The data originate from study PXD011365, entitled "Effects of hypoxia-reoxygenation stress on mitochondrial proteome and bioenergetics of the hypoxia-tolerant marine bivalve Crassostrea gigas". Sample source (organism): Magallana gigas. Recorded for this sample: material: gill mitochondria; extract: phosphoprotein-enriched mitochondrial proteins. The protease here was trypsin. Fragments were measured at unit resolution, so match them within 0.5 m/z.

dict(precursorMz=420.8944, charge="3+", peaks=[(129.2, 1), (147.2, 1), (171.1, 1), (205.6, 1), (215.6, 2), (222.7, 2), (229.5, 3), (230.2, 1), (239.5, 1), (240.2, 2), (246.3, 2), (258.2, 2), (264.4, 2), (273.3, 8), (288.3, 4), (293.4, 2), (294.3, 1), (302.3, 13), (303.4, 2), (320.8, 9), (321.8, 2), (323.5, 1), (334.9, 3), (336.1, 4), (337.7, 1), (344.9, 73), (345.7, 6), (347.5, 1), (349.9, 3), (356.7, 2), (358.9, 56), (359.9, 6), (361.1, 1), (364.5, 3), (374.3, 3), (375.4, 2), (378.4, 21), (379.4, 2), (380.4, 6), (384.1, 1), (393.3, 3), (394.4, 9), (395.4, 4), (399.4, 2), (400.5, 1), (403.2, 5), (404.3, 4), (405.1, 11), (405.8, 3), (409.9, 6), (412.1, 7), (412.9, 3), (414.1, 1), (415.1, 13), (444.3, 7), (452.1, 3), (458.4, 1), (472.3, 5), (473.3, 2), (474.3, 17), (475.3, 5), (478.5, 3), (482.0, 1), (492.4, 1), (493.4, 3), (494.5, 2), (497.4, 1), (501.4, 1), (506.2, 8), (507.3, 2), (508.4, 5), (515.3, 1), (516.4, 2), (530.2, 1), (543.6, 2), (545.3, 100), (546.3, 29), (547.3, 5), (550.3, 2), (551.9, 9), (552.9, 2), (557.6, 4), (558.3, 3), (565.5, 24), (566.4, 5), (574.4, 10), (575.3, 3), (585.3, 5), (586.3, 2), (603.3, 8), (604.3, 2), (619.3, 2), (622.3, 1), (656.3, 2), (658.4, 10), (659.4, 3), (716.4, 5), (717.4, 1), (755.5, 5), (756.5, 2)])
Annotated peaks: y5+ = 545.3; b6++ = 358.9; y5+ isotope = 546.3; y10++ = 565.5; y7++ = 378.4; y4+ = 474.3; b5++ = 302.3; parent-H2O+++ = 415.1; y6+ = 658.4; y6-H2O++ = 320.8; b7++ = 394.4; y5++ = 273.3; b4+ = 506.2; b5+ = 603.3; y7+ = 755.5; b9++ = 508.4; b6+ = 716.4; y4+ isotope = 475.3; y6+ isotope = 659.4; b5+ isotope = 604.3; b4+ isotope = 507.3; y7+ isotope = 756.5; b6+ isotope = 717.4
Candidate sequences:
- MKDMPIADLVK 99%
PTMs: none
Formula: C55H97N13O16S2
Precursor mass error: -0.3 ppm
Observed mass: 1259.661 Da
Order taken from the database: K2-M4, D8-L9, V10-K11